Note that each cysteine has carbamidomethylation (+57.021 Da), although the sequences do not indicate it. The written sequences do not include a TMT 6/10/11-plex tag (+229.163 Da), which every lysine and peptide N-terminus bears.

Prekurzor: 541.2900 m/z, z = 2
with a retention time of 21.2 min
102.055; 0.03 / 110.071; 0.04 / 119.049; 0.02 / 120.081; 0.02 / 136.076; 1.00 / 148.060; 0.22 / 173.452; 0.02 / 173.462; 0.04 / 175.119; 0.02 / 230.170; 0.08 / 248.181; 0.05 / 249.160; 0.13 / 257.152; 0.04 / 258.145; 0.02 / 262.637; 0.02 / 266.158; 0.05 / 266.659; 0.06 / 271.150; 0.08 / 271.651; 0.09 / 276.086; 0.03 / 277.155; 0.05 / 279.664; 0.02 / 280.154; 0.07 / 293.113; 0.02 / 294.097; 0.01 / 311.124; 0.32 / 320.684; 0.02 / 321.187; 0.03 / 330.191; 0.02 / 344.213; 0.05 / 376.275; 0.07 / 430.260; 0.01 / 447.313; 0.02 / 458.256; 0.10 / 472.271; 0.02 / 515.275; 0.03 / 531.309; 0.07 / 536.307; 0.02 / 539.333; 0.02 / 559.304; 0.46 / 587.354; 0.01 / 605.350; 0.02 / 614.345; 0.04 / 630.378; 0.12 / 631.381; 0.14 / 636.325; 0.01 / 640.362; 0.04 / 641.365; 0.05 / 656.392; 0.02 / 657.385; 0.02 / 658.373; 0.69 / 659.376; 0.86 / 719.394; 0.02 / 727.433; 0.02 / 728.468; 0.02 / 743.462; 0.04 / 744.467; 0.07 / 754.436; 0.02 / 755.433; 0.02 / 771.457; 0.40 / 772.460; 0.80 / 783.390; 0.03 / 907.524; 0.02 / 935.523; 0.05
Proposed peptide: NNTVLYE
Reliability: confident
Modified residues: only the fixed ones | Elemental formula: C45[13C]4H77N10[15N]O16 | Monoisotopic mass: 1080.5654 Da | Precursor mass error: +0.0 ppm | Cleavages seen: 6 of 6 | Protein's organism: Homo sapiens | Observed mass: 1080.565 Da
Marked peaks:
m/z 148.060: y1
m/z 311.124: y2
m/z 344.213: b1
m/z 458.256: b2
m/z 559.304: b3
m/z 658.373: b4
m/z 771.457: b5
m/z 293.113: y2-H2O
m/z 640.362: b4-H2O
m/z 754.436: b5-NH3
m/z 430.260: a2
m/z 531.309: a3
m/z 630.378: a4
m/z 743.462: a5
m/z 249.160: int(LY-CO)
m/z 277.155: int(LY)
m/z 102.055: immonium E
m/z 136.076: immonium Y
m/z 230.170: tag ion

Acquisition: This sample is of Homo sapiens origin. Conditions of this sample: material: sperm from semen; clinical group: normal. Protease used: trypsin. Spectra from Orbitrap Fusion, fragmentation method HCD.